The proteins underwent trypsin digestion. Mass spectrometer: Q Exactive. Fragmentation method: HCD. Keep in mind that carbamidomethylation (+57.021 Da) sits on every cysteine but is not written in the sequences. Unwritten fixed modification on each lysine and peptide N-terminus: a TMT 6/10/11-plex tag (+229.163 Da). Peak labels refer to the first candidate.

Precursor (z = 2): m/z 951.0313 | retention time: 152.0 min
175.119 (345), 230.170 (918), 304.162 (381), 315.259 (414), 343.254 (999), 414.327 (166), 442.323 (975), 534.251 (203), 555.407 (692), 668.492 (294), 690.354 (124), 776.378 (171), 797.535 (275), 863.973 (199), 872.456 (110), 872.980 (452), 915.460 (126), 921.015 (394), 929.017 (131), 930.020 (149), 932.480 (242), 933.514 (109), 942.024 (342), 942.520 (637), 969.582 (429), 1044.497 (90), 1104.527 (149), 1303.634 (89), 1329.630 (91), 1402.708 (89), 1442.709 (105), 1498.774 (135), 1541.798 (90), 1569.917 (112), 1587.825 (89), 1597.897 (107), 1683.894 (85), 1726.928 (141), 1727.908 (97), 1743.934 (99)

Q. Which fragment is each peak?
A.
| m/z | ion |
|---|---|
| 175.119 | y1 |
| 304.162 | y2 |
| 534.251 | y4 |
| 690.354 | y5 |
| 932.480 | y7 |
| 1104.527 | y9 |
| 343.254 | b1 |
| 442.323 | b2 |
| 555.407 | b3 |
| 668.492 | b4 |
| 797.535 | b5 |
| 969.582 | b7 |
| 1597.897 | b12 |
| 863.973 | b13²⁺ |
| 915.460 | y7-NH3 |
| 1329.630 | y11-NH3 |
| 1442.709 | y12-NH3 |
| 315.259 | a1 |
| 414.327 | a2 |
| 942.024 | prec-H2O²⁺ |
| 942.520 | prec-NH3²⁺ |
| 230.170 | cleaved tag |

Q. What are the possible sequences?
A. LVIIEGDLERTEER (prob. 0.99)

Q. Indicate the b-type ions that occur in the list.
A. b1, b2, b3, b4, b5, b7, b12 and b13.

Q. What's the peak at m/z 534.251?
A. The annotation at m/z 534.251 is y4, which stands for the last 4 residues (TEER), charge 1+.

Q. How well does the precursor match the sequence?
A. The calculated m/z is 951.0307, so the error is +0.6 ppm.

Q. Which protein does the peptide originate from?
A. Tropomyosin alpha-3 chain (TPM3, P06753), residues 170 to 183.